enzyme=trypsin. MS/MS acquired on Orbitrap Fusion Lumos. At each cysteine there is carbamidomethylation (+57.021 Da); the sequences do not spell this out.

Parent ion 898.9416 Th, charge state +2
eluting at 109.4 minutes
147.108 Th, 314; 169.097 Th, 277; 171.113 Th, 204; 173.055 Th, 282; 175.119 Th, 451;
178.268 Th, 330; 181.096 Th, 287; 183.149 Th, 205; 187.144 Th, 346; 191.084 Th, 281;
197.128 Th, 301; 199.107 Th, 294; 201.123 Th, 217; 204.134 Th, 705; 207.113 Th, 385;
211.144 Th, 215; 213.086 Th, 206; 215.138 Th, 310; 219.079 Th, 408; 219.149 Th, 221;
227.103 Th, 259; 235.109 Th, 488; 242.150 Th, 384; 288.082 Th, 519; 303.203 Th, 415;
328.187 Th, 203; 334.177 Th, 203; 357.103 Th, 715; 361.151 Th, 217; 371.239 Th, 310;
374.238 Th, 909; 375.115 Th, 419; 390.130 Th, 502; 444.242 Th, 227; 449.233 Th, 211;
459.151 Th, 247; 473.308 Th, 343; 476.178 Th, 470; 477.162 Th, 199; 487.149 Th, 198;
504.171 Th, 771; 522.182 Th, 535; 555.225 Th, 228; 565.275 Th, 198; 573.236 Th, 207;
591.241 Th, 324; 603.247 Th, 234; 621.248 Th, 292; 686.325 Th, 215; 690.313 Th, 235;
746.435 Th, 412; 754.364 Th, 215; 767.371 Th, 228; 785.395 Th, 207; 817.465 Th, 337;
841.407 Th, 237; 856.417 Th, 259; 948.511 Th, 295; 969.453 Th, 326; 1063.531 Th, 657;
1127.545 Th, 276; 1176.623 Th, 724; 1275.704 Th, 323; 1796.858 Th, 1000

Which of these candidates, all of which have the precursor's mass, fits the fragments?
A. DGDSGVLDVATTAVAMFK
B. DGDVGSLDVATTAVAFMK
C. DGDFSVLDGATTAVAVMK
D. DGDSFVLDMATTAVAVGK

The answer is DGDSFVLDMATTAVAVGK, option D. Matched ions (b and y): 3 for A, 2 for B, 8 for C and 15 for D.

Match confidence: very high
Peak labels: b2 (173.06) | y2 (204.13) | int AVA (242.15) | b3 (288.08) | y3 (303.20) | int VLD (328.19) | int SFV (334.18) | b4-H2O (357.10) | y4 (374.24) | b4 (375.12) | y5 (473.31) | b5-H2O (504.17) | b5 (522.18) | b6-H2O (603.25) | b6 (621.25) | y8 (746.44) | y9 (817.47) | y10 (948.51) | y11 (1063.53) | y12 (1176.62) | y13 (1275.70) | prec (1796.86)